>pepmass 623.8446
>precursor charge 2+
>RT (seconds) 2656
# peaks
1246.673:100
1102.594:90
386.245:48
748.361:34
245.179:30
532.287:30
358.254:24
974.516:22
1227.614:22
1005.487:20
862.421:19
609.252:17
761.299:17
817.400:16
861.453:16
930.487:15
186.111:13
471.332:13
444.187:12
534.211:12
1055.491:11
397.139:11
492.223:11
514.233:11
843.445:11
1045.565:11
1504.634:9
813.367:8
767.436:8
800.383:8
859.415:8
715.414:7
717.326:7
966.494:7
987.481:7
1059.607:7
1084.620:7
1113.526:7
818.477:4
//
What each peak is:
* 532.287 = y5
* 748.361 = y7 +TD
* 861.453 = y8 +L
* 974.516 = y9 +L
* 1045.565 = y10 +A
* 386.245 = b3 +[iTRAQ4plex]-GAL
* 715.414 = b6 +LTD
* 930.487 = b8 +NT
* 843.445 = y8-18
* 358.254 = a3
Plausible peptides:
1. [iTRAQ4plex]-GALLTDNTAAR - 99%
Modified residues: an iTRAQ 4-plex tag on the N-terminus; Calculated monoisotopic mass: 1245.6799 Da; Intensity explained: 30%; Bonds covered: 6 of 10; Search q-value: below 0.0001; Protein: DUF302 domain-containing protein (DN052_12985, A0A2W1KM74); Order taken from the database: T5-D6, N7-T8, A9-R11

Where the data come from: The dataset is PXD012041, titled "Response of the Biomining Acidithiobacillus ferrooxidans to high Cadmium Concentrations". Source organism: Acidithiobacillus ferrooxidans ATCC 53993. The sample: strain: ATCC 53993; material: cells; itraq mix: control (114), adapted to 100 mM CdSO4 (115), 60 min shock in 75 mM CdSO4 (116). enzyme=trypsin. The instrument used was TripleTOF 5600.